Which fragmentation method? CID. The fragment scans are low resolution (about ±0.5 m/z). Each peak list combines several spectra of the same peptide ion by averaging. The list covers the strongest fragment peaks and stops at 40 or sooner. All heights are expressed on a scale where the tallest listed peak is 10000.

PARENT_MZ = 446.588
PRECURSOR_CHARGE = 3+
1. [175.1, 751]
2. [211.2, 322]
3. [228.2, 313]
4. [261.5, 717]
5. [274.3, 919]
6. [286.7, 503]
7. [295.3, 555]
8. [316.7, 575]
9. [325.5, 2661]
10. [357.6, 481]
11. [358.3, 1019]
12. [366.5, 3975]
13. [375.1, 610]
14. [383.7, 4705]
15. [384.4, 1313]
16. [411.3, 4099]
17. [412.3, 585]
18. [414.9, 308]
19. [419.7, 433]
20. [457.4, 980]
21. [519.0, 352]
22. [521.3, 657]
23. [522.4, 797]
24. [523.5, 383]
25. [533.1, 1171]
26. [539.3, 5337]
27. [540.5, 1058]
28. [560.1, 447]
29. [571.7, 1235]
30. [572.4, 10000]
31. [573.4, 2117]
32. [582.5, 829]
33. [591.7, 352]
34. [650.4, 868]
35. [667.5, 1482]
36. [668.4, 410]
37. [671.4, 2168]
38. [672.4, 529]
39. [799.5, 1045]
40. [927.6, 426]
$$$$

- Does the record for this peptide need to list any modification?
  Yes, as follows: a TMT 6/10/11-plex tag on the N-terminus.

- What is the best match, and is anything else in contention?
  1. [TMT6plex]-QVDVQQHVR 99%

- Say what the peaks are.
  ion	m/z
y1	175.1
y2	274.3
y3	411.3
y4	539.3
y5	667.5
y6^2+	383.7
b1	358.3
b2	457.4
b3	572.4
b4	671.4
b5	799.5
b6	927.6
b7^2+	533.1
b8^2+	582.5
y4-17	522.4
y5-17	650.4
y3 isotope	412.3
y4 isotope	540.5
b3 isotope	573.4
y5 isotope	668.4
b4 isotope	672.4

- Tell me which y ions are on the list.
  y1, y2, y3, y4, y5 and y6.

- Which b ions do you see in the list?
  b1, b2, b3, b4, b5, b6, b7 and b8.

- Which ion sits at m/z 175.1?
  Ion: y1. m/z: 175.1. Corresponds to the last residue (R), charge 1+.